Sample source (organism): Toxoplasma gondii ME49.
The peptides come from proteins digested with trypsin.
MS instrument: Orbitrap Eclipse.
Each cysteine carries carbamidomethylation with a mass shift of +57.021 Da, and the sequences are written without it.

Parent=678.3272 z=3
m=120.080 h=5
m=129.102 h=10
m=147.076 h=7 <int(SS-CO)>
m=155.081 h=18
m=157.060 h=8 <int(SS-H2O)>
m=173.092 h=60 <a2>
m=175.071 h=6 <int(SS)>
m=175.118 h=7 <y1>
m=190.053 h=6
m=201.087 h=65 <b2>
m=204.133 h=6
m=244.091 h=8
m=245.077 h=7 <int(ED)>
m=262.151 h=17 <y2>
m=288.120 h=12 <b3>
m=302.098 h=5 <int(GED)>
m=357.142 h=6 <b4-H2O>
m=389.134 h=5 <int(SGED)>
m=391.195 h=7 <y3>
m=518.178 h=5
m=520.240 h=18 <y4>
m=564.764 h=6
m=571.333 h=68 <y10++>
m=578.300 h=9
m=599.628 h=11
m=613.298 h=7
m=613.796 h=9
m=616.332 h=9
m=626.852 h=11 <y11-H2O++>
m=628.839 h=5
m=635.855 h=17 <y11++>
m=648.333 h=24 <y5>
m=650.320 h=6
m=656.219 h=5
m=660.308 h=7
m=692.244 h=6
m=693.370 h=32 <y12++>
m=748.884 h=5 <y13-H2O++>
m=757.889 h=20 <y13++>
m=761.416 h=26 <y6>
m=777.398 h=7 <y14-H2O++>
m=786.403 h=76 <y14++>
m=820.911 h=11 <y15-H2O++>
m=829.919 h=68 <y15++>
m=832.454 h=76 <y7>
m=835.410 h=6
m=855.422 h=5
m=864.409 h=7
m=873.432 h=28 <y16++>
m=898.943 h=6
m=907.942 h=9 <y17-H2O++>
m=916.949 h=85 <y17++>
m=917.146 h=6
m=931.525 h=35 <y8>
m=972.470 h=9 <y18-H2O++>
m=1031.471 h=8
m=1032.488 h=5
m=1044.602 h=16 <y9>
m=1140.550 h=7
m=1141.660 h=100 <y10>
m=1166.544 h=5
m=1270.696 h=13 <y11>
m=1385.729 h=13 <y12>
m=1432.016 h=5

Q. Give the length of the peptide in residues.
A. Number of residues: 19.

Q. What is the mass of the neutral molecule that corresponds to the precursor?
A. 2031.960 Da, i.e. (m/z − 1.00728) × 3.

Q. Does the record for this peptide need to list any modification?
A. No, none.

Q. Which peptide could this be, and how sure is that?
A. AESSSGEDEPLVALKEESR
Est. probability: 99%